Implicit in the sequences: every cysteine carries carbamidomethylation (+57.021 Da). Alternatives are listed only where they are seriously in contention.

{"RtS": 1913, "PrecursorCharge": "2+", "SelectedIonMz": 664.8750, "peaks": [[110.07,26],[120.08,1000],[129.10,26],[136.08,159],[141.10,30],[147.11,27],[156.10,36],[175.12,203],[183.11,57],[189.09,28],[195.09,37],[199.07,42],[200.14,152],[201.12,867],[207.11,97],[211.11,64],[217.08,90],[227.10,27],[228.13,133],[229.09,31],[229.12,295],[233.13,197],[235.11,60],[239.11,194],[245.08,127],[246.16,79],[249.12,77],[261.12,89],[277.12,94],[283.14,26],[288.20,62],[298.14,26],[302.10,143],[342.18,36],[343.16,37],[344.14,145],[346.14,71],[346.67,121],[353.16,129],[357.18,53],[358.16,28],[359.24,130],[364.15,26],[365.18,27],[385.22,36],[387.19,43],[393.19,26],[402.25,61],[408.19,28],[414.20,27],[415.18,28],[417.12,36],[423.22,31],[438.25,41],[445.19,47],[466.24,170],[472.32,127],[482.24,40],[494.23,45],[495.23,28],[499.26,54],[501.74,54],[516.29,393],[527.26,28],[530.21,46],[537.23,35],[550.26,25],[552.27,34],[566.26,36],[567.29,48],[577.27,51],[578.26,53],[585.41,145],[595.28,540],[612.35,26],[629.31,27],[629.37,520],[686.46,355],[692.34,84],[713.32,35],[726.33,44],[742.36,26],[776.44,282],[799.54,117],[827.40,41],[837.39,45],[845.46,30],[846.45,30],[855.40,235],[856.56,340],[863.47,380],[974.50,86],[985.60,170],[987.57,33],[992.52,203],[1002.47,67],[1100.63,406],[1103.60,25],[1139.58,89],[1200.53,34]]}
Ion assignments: y1 at 175.12; a2 at 201.12; b2-H2O at 211.11; b2 at 229.12; y2 at 246.16; int DEG at 302.10; b3 at 344.14; int IDE at 358.16; y3 at 359.24; int IDEG at 415.18; y4 at 472.32; b5 at 530.21; y5 at 585.41; y6 at 686.46; b7-H2O at 726.33; y7 at 799.54; y8 at 856.56; y9 at 985.60; y10 at 1100.63
Peptide: DIDEGLTLILAR (99%)
Modifications: none; Mass error: +0.5 ppm; Explained intensity: 32%; Cleavages seen: 10 of 11; Neutral mass: 1327.735 Da
Another precursor seems to contribute: THNLEPYFESFINNLR (3+), giving b2 at 239.11; y2 at 288.20; b3 at 353.16; y3 at 402.25; b4 at 466.24; y4 at 516.29; b5 at 595.28; y5 at 629.37; b6 at 692.34; y6 at 776.44; b7 at 855.40; y7 at 863.47; y8 at 992.52; b8 at 1002.47; y9 at 1139.58

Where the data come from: The sample: material: biological traces on historical clothing; extract: SDS-PAGE single band, trypsin digest. Digestion was done with trypsin. What were the spectra measured on? Orbitrap Astral.